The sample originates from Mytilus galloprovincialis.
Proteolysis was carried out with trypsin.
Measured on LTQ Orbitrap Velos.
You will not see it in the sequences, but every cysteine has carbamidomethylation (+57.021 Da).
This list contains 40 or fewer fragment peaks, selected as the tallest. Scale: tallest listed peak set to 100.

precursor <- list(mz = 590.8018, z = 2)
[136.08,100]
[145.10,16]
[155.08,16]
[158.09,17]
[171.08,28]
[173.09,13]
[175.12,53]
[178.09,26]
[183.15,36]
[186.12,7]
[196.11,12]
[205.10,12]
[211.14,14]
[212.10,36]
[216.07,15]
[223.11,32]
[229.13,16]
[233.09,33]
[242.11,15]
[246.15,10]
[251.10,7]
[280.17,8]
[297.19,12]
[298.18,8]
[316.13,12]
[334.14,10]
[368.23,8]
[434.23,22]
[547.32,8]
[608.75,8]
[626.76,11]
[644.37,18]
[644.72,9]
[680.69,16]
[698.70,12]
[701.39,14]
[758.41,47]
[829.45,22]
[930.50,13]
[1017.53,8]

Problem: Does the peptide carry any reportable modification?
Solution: No reportable modification.

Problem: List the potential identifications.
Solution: YSTAGGPLSTAR - high, 99%

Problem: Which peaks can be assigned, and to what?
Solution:
  136.08 imm Y
  145.10 TA-CO internal
  155.08 GP internal
  158.09 y1-NH3
  173.09 TA internal
  175.12 y1
  183.15 PL-CO internal
  211.14 PL internal
  212.10 GGP internal
  223.11 a2
  229.13 y2-NH3
  233.09 b2-H2O
  246.15 y2
  251.10 b2
  280.17 PLS-H2O internal
  298.18 PLS internal
  334.14 b3-H2O
  434.23 y4
  547.32 y5
  644.37 y6
  701.39 y7
  758.41 y8
  829.45 y9
  930.50 y10
  1017.53 y11

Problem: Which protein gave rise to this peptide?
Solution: Uncharacterized protein (AM593_03136, A0A3L5TVG6), residues 79 to 90; it is shared, with other genes numbering 1.

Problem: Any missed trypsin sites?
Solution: No missed sites.

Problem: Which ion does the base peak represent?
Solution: mz=136.08; ion=imm Y; description=the immonium ion of tyrosine